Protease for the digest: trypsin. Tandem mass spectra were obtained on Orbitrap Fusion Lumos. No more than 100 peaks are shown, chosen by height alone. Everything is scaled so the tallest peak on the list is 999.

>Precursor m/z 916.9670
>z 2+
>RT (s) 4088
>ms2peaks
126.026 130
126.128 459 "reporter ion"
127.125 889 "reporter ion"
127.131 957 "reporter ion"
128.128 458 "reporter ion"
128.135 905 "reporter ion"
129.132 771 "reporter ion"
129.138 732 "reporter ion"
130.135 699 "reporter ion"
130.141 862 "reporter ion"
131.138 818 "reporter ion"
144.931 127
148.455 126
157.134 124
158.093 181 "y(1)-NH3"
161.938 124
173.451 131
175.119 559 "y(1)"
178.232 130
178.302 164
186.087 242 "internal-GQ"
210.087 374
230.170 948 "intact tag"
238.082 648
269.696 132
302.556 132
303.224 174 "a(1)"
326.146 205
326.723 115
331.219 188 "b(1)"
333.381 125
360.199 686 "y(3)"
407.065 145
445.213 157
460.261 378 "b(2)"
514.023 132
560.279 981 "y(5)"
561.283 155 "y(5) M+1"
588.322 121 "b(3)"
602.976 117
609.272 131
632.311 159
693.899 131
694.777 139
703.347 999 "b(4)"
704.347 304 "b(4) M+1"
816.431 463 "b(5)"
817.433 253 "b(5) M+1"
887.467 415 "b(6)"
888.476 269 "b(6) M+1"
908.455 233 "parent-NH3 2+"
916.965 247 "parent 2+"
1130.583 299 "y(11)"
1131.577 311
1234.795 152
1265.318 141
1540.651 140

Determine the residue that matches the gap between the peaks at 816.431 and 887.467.
Measured gap 71.036 versus residue mass 71.037: a match to alanine (A).

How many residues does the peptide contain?
Residue count: 15.

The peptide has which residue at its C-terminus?
That is arginine (R).

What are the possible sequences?
[TMT6plex]-TEQDLALGTDAEGQR
Confidence: 99%
Other candidates: none

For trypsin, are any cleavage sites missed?
Zero missed sites.